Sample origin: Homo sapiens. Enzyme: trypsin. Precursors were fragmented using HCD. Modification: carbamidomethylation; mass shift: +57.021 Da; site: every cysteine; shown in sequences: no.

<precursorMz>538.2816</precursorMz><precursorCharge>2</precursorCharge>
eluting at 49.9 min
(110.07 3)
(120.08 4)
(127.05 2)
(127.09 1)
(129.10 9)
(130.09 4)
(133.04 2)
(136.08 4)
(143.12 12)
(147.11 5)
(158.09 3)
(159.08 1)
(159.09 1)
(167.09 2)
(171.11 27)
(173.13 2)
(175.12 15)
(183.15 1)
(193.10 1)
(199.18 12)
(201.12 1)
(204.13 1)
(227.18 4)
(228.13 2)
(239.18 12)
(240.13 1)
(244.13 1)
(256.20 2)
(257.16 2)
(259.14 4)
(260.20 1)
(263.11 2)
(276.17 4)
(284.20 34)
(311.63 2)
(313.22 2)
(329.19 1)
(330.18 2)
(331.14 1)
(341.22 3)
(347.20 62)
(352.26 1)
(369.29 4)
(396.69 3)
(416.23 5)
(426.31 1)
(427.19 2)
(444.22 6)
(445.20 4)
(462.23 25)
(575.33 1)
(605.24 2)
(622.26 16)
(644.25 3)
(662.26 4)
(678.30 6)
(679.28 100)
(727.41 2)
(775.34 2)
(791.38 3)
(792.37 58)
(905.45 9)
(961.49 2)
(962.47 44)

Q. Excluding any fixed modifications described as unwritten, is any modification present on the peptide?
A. Affirmative: deamidation on N7.

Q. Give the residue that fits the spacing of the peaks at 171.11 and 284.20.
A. Here the gap is 113.09, a match for leucine or isoleucine (L/I) with its residue mass of 113.08.

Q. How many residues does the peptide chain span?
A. A total of 10 residues.

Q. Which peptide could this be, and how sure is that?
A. IGLLGCN(deam)ATR
Certainty: secure, 99%

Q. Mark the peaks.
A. [(133.04, "imm. C(cam)"), (143.12, "a2"), (158.09, "y1-17"), (171.11, "b2"), (175.12, "y1"), (199.18, "int(LL-28)"), (227.18, "int(LL)"), (256.20, "a3"), (259.14, "y2-17"), (276.17, "y2"), (284.20, "b3"), (311.63, "y5^2+"), (329.19, "y3-18"), (330.18, "y3-17"), (331.14, "y6-18^2+"), (341.22, "int(GLLG)"), (347.20, "y3"), (396.69, "y7^2+"), (444.22, "y4-18"), (445.20, "y4-17"), (462.23, "y4"), (605.24, "y5-17"), (622.26, "y5"), (662.26, "y6-17"), (679.28, "y6"), (775.34, "y7-17"), (792.37, "y7"), (905.45, "y8"), (962.47, "y9")]